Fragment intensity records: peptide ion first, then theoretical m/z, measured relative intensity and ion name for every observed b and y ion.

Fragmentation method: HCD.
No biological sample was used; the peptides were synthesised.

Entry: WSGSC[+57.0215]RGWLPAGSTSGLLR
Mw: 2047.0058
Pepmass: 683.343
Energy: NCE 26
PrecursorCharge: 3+
mass,norm. int.,Annotation
175.119,7,y1
274.119,5,b2
458.309,4,y4
479.769,100,y10++
489.206,3,b8++
536.311,6,y11++
545.341,8,y5
545.748,14,b9++
594.274,7,b10++
629.793,4,b11++
646.388,6,y6
658.304,3,b12++
733.420,6,y7
790.442,31,y8
815.928,4,y15++
859.444,5,y16++
861.479,20,y9
880.912,2,b17++
887.954,44,y17++
931.471,35,y18++
958.532,73,y10
977.405,13,b8
1090.489,58,b9

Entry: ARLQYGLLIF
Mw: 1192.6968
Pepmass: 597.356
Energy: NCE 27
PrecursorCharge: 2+
mass,norm. int.,Annotation
166.086,16,y1
228.146,1,b2
279.170,20,y2
341.230,1,b3
345.190,2,b6++
392.254,1,y3
401.732,18,b7++
458.274,17,b8++
469.288,2,b4
514.816,2,b9++
632.352,2,b5
689.373,4,b6
725.423,1,y6
802.457,45,b7
915.541,100,b8
1028.625,19,b9

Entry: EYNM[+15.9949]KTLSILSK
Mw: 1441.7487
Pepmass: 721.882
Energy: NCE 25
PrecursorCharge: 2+
mass,norm. int.,Annotation
147.113,36,y1
234.145,100,y2
347.229,51,y3
460.313,10,y4
518.807,10,y9++
547.345,33,y5
554.192,12,b4
575.829,100,y10++
657.360,93,y11++
660.429,27,y6
761.477,66,y7
889.572,44,y8
1036.607,24,y9
1096.534,23,b9
1150.650,10,y10
1209.618,33,b10

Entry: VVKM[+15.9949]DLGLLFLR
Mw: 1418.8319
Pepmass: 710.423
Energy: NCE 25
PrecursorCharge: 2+
mass,norm. int.,Annotation
175.119,5,y1
199.144,5,b2
288.203,3,y2
327.239,5,b3
435.271,7,y3
474.274,4,b4
547.307,1,y9++
548.355,6,y4
589.301,6,b5
611.355,100,y10++
623.367,1,b11++
660.889,17,y11++
661.440,2,y5
702.385,6,b6
718.461,16,y6
759.407,1,b7
831.545,8,y7
872.491,2,b8
946.572,11,y8
985.575,2,b9
1093.607,20,y9
1132.643,1,b10
1221.702,8,y10
1245.728,2,b11
1320.771,1,y11

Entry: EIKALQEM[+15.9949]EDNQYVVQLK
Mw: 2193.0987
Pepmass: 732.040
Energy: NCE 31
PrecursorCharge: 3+
mass,norm. int.,Annotation
147.113,33,y1
243.134,10,b2
260.197,51,y2
371.229,43,b3
388.255,58,y3
442.266,17,b4
487.324,100,y4
555.350,18,b5
586.392,80,y5
602.282,6,b10++
618.317,8,y10++
659.303,4,b11++
683.409,12,b6
691.835,2,y11++
723.332,15,b12++
749.456,95,y6
756.356,2,y12++
804.864,5,b13++
812.451,10,b7
877.514,22,y7
959.487,7,b8
976.493,10,y16++
991.557,23,y8
1088.529,4,b9
1106.584,18,y9
1203.556,8,b10
1235.627,13,y10
1317.599,4,b11

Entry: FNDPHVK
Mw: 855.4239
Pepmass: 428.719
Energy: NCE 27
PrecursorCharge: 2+
mass,norm. int.,Annotation
147.113,14,y1
240.650,3,y4++
246.181,14,y2
262.119,24,b2
355.185,4,y6++
377.146,18,b3
383.240,16,y3
480.293,100,y4
595.320,28,y5
611.257,6,b5
709.363,47,y6

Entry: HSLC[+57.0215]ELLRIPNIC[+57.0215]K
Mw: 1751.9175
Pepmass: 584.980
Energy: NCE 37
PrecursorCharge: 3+
mass,norm. int.,Annotation
147.113,43,y1
225.098,71,b2
307.143,88,y2
314.131,1,b5++
338.182,9,b3
420.228,11,y3
498.213,7,b4
505.266,39,b8++
507.300,3,y8++
534.270,4,y4
561.808,38,b9++
563.842,4,y9++
610.334,11,b10++
627.255,15,b5
628.363,2,y10++
631.323,29,y5
667.356,100,b11++
708.379,9,y11++
723.898,12,b12++
740.340,11,b6
744.407,5,y6
764.921,10,y12++
803.913,3,b13++
808.437,14,y13++
853.424,5,b7
900.508,8,y7
1009.525,5,b8
1013.592,9,y8
1122.609,6,b9
1126.677,6,y9
1219.662,2,b10
1255.719,7,y10
1333.704,11,b11
1415.750,5,y11

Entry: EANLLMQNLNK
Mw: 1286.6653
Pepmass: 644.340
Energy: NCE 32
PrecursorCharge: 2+
mass,norm. int.,Annotation
147.113,10,y1
201.087,15,b2
261.156,24,y2
315.130,51,b3
374.240,11,y3
428.214,17,b4
430.737,1,y7++
488.283,22,y4
541.298,5,b5
616.341,28,y5
672.339,1,b6
747.382,100,y6
860.466,78,y7
914.440,1,b8
973.550,14,y8
1027.524,1,b9
1087.593,11,y9
1141.567,1,b10
1158.630,1,y10

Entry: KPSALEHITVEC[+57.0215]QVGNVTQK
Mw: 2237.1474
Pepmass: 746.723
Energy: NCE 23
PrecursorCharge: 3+
mass,norm. int.,Annotation
147.113,1,y1
275.171,1,y2
376.219,2,y3
382.208,1,b7++
438.751,1,b8++
489.274,2,b9++
517.258,1,y9++
538.809,1,b10++
581.780,1,y10++
589.330,1,y5
603.330,2,b11++
646.352,4,y6
681.838,1,y12++
683.345,2,b12++
745.420,2,y7
747.375,100,b13++
763.410,1,b7
796.909,4,b14++
825.419,1,b15++
873.479,1,y8
876.494,1,b8
882.441,1,b16++
931.975,2,b17++
1007.007,1,y18++
1033.510,2,y9
1046.528,1,b19++
1055.533,2,y19++
1162.552,2,y10
1205.652,1,b11
1261.620,1,y11
1362.668,1,y12

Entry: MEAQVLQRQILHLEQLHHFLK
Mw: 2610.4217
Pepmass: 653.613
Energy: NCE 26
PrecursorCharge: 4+
mass,norm. int.,Annotation
147.113,7,y1
260.197,2,y2
261.090,39,b2
332.127,5,b3
407.265,2,y3
460.186,2,b4
542.782,3,b9++
544.324,3,y4
559.254,1,b5
563.975,2,b14+++
582.830,3,y9++
599.324,2,b10++
651.359,7,y10++
685.065,9,y16+++
707.901,5,y11++
718.088,12,y17+++
724.396,2,b12++
760.774,16,y18+++
784.453,100,y19+++
822.446,9,b20+++
827.468,42,y20+++
828.473,21,y13++
845.459,2,b14++

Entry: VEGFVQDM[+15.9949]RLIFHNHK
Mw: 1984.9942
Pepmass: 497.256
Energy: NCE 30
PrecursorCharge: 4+
mass,norm. int.,Annotation
147.113,16,y1
229.118,65,b2
284.172,14,y2
286.140,11,b3
341.675,3,y5++
398.215,19,y3
398.217,19,y6++
404.554,2,y9+++
433.208,16,b4
485.582,8,y11+++
518.605,23,y12+++
532.809,3,y8++
535.274,15,y4
567.628,7,y13+++
586.635,19,y14+++
596.295,2,b10++
606.327,27,y9++
629.649,3,y15+++
663.840,45,y10++
682.342,34,y5
727.870,100,y11++
777.404,78,y12++
795.426,4,y6
850.938,3,y13++
879.449,3,y14++

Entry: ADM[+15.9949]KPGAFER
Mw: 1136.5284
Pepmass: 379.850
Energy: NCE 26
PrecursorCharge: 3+
mass,norm. int.,Annotation
175.119,6,y1
187.071,9,b2
226.119,5,y3++
261.637,1,y4++
304.162,7,y2
308.642,1,b6++
334.107,1,b3
338.674,9,y6++
344.160,1,b7++
402.722,19,y7++
451.230,12,y3
462.202,1,b4
476.239,31,y8++
522.267,5,y4
533.753,36,y9++
579.289,12,y5
616.276,1,b6
676.341,100,y6
687.313,1,b7
804.436,8,y7

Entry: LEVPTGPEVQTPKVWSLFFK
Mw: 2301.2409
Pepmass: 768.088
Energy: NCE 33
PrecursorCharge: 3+
mass,norm. int.,Annotation
147.113,19,y1
221.128,2,y3++
243.134,100,b2
294.181,14,y2
342.202,11,b3
441.250,7,y3
576.334,2,y9++
641.366,3,y5
740.422,9,y12++
827.445,7,y6
853.469,12,y14++
881.980,26,y15++
926.513,7,y7
932.504,18,y16++
981.030,33,y17++
1030.564,10,y18++
1151.661,14,y9
1252.709,6,y10
1380.767,5,y11

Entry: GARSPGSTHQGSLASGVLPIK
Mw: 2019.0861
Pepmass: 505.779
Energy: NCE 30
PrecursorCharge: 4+
mass,norm. int.,Annotation
147.113,32,y1
235.670,6,y4++
260.197,10,y2
357.250,100,y3
465.564,3,b15+++
470.334,57,y4
490.239,21,b10++
518.750,22,b11++
562.266,91,b12++
569.402,12,y5
613.305,4,b7
618.808,64,b13++
626.424,31,y6
654.326,46,b14++
697.842,10,b15++
713.456,50,y7
726.353,23,b16++
784.493,5,y8
851.412,14,b9